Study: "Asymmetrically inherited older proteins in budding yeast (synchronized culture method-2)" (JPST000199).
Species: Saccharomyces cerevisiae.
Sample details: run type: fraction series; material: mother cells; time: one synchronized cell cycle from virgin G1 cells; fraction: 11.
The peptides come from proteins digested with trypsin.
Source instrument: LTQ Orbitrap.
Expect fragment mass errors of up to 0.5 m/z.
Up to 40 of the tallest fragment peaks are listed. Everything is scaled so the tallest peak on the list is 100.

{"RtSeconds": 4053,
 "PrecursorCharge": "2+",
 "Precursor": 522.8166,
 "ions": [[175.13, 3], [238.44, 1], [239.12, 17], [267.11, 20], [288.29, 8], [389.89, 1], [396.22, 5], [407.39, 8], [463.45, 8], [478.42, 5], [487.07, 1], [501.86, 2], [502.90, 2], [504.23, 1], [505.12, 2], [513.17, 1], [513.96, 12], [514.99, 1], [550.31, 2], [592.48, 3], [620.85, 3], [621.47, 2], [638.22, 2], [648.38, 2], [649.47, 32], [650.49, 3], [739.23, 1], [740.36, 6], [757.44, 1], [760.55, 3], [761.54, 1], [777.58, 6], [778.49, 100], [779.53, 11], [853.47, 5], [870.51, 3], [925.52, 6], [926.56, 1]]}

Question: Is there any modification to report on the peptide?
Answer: Nope.

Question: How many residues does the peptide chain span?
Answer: 9 residues.

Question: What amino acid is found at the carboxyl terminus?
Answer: Arginine, symbol R.

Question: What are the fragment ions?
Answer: 175.13 is y1; 288.29 is y2; 757.44 is b7; 870.51 is b8; 740.36 is b7-NH3; 853.47 is b8-NH3; 267.11 is y4^2 or b3-NH3; 513.96 is p-H2O^2

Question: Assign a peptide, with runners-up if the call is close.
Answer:
1. VSPTKMIIR 0.95

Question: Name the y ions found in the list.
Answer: y1 and y2.

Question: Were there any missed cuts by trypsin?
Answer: Yes; the enzyme missed 1, after K5.

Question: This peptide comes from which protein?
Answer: DDK kinase regulatory subunit DBF4 (DBF4, P32325), residues 2 to 10.